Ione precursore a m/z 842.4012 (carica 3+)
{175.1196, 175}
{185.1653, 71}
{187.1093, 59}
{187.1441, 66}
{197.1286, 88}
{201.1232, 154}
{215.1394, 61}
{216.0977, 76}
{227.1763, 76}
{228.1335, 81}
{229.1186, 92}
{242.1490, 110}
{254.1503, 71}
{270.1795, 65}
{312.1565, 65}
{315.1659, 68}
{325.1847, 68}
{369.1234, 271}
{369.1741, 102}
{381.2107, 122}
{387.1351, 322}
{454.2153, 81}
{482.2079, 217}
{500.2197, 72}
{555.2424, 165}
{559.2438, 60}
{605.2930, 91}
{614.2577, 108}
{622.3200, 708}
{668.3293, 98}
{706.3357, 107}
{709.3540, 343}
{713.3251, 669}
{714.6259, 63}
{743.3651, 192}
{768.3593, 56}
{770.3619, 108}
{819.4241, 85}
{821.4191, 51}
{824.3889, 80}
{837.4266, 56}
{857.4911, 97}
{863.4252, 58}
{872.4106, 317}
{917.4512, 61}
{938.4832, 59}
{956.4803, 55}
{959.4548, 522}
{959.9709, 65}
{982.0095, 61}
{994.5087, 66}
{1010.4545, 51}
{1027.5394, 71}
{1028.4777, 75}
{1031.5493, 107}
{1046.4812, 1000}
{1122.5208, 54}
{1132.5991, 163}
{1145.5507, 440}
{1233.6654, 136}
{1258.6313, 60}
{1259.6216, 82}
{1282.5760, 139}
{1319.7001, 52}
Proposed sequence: C[Pyro-carbamidomethyl]VGSLNVGPVDGEIVSSYSPGSSFK, 0.70
Neutral mass: 2524.182 Da
Annotated peaks: 381.2107 = y3, 622.3200 = y6, 709.3540 = y7, 872.4106 = y8, 959.4548 = y9, 1046.4812 = y10, 1145.5507 = y11, 1258.6313 = y12, 956.4803 = y19(2+), 387.1351 = b4, 500.2197 = b5, 614.2577 = b6, 713.3251 = b7, 770.3619 = b8, 605.2930 = y6-NH3, 1028.4777 = y10-H2O, 369.1234 = b4-H2O, 482.2079 = b5-H2O, 187.1093 = internal VS, 197.1286 = internal PV, 201.1232 = internal SL, 228.1335 = internal LN, 254.1503 = internal VGP, 312.1565 = internal PVD, 315.1659 = internal SLN

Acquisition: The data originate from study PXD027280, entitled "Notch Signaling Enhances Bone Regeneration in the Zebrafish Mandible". Sample from Danio rerio. Sample conditions: material: regenerating mandible tissue. The peptides come from proteins digested with trypsin. The instrument used was Q Exactive HF. Processing: isotope clusters collapsed and converted to charge 1; other peaks left as measured.